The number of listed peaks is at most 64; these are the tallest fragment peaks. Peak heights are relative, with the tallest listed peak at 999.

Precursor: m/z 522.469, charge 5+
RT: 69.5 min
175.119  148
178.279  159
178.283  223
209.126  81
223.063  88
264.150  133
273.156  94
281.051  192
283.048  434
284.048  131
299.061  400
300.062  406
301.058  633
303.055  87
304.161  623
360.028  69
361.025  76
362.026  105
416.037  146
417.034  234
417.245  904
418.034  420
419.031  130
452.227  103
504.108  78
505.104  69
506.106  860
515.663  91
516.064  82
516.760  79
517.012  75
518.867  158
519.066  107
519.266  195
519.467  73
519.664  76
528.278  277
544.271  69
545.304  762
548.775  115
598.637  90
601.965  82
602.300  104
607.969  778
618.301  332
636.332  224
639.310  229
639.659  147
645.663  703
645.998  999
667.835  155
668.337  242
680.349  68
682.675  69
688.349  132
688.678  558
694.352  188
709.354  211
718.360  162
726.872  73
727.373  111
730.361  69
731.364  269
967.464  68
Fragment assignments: y_1 at 175.119; y_2 at 304.161; y_3 at 417.245; y_3++ at 209.126; y_4 at 545.304; y_4++ at 273.156; b_7++ at 452.227; b_10++ at 618.301; b_11++ at 667.835; b_12++ at 718.360; b_15+++ at 607.969; b_16+++ at 645.663; b_17+++ at 688.678; b_18+++ at 731.364; y_4-NH3 at 528.278; y_4-H2O++ at 264.150; b_8-H2O++ at 516.760; b_12-H2O++ at 709.354; parent-H2O^5 at 518.867; parent-NH3^5 at 519.066; parent-NH3^5 M+1 at 519.266; parent-NH3^5 M+2 at 519.467; parent-NH3^5 M+3 at 519.664; b_16+++ M+1 at 645.998; b_11++ M+1 at 668.337
Candidates:
- LRFDFSHFGQVTKEELEQIER (prob. 99%)
Formula: C117H178N32O36
Monoisotopic mass: 2607.3082 Da
Bonds covered: 10 of 20
Protein match: Alanine--tRNA ligase (alaS, O34526)
Protein positions: 596-616
Species: Bacillus subtilis
Observed mass: 2607.309 Da
Order not fixed by the main ion series: L1-H7, F8-Q10, K13-E15

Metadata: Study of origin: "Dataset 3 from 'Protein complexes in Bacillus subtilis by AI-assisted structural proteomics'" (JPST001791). Organism(s): Bacillus subtilis subsp. subtilis str. 168. Proteolysis: trypsin. Instrument: Orbitrap Fusion Lumos.